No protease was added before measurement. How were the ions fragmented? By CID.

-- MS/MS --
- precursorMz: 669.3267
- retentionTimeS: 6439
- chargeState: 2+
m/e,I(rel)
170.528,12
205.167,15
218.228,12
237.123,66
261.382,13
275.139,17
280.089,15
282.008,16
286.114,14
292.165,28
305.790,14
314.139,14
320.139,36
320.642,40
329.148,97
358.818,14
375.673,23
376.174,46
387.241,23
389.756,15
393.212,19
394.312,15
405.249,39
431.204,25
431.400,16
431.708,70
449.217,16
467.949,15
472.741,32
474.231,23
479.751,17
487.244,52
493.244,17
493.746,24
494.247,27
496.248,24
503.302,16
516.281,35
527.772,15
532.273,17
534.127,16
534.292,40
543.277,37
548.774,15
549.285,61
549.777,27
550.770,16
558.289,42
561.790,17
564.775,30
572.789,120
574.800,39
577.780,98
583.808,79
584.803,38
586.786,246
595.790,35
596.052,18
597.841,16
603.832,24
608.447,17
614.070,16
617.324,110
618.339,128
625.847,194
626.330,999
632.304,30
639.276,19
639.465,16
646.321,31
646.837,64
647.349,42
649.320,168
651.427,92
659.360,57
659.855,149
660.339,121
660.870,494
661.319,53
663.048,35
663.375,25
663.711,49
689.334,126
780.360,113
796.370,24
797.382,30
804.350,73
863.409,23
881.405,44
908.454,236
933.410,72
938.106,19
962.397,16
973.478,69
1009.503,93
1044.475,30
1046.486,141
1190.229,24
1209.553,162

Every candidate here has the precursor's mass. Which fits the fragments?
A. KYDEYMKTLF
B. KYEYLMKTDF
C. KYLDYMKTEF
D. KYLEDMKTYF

KYLEDMKTYF, option D.

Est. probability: 99%
Interpreted peaks: 275.139 -> b2-NH3; 292.165 -> b2; 329.148 -> y2; 387.241 -> b3-H2O; 393.212 -> internal-KTY; 405.249 -> b3; 496.248 -> b8-H2O++; 516.281 -> b4-H2O; 534.292 -> b4; 558.289 -> y4; 577.780 -> b9-H2O++; 586.786 -> b9++; 649.320 -> b5; 689.334 -> y5; 780.360 -> b6; 908.454 -> b7; 933.410 -> y7; 1009.503 -> b8; 1046.486 -> y8; 1209.553 -> y9